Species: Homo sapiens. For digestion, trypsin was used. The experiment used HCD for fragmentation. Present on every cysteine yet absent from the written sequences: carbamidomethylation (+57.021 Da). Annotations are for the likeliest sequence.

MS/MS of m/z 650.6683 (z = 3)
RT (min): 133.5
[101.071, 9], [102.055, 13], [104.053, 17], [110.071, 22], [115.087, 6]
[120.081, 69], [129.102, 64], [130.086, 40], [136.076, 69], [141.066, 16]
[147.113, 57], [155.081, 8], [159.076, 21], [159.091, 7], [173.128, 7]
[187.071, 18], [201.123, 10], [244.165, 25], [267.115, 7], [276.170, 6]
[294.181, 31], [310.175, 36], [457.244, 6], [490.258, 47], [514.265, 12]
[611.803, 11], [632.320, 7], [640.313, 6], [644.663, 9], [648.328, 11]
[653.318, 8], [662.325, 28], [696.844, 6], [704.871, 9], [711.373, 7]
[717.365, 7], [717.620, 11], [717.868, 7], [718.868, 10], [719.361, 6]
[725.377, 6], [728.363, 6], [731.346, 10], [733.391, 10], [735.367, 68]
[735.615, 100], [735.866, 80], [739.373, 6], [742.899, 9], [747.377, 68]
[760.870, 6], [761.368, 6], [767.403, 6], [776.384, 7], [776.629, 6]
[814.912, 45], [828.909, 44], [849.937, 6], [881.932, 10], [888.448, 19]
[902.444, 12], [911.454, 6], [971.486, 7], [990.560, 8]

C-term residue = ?
K (lysine).

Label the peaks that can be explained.
147.11,y1
294.18,y2
457.24,y3
514.27,y4
971.49,y8
490.26,b7++
611.80,b9++
662.33,b10++
718.87,b11++
747.38,b12++
828.91,b13++
902.44,b14++
129.10,y1-H2O
130.09,y1-NH3
276.17,y2-H2O
711.37,y6-NH3
888.45,y14-H2O++
733.39,b5-H2O
653.32,b10-H2O++
644.66,p-H2O+++
101.07,imm. Q
102.06,imm. E
120.08,imm. F
136.08,imm. Y

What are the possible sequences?
RRYFQLDENTIGYFK - 99%

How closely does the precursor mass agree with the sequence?
The m/z calculates to 650.6671, so the error is +1.8 ppm.

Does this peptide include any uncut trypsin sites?
2, after R1 and R2.

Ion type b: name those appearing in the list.
b7, b9, b10, b11, b12, b13 and b14.

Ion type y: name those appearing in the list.
y1, y2, y3, y4 and y8.